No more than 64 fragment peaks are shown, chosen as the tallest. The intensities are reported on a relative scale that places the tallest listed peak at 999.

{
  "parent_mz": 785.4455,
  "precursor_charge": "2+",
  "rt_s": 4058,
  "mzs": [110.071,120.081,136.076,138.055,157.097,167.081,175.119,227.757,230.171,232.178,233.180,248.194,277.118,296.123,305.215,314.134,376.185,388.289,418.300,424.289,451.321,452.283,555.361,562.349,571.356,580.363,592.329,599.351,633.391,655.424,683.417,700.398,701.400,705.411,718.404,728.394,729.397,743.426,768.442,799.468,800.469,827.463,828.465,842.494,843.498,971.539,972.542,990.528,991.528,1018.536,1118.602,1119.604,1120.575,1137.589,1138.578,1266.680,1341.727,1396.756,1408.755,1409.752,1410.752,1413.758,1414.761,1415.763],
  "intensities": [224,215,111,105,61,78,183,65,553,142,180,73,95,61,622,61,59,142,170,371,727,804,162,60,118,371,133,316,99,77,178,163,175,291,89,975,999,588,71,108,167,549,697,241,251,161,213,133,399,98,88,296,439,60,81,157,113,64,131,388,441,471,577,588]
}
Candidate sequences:
1) [TMTpro]-FFEVYEK[TMTpro] (confidence 0.99)
Modifications: a TMTpro tag on the N-terminus and a TMTpro tag on K7; Calculated monoisotopic mass: 1568.8736 Da; Precursor error: +1.8 ppm; Matched intensity: 42%; Bond coverage: 6 of 6; Protein: Serine/threonine-protein kinase Nek1 (NEK1, Q96PY6); Location: 1202-1208; Organism: Homo sapiens; Precursor neutral mass: 1568.876 Da
Fragment ions:
m/z 728.394: b3
m/z 452.283: b1
m/z 451.321: y1
m/z 305.215: whole tag
m/z 743.426: y3
m/z 827.463: b4
m/z 580.363: y2
m/z 424.289: a1
m/z 599.351: b2
m/z 843.498: y4 isotope
m/z 842.494: y4
m/z 120.081: immonium F
m/z 700.398: a3
m/z 971.539: y5
m/z 990.528: b5
m/z 571.356: a2
m/z 136.076: immonium Y
m/z 799.468: a4
m/z 1118.602: y6
m/z 562.349: y2-H2O
m/z 376.185: FEV internal

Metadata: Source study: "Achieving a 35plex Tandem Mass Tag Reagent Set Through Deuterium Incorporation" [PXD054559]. The sample is from Homo sapiens. Sample details: material: cells. The digestion used trypsin. Fragmentation: HCD.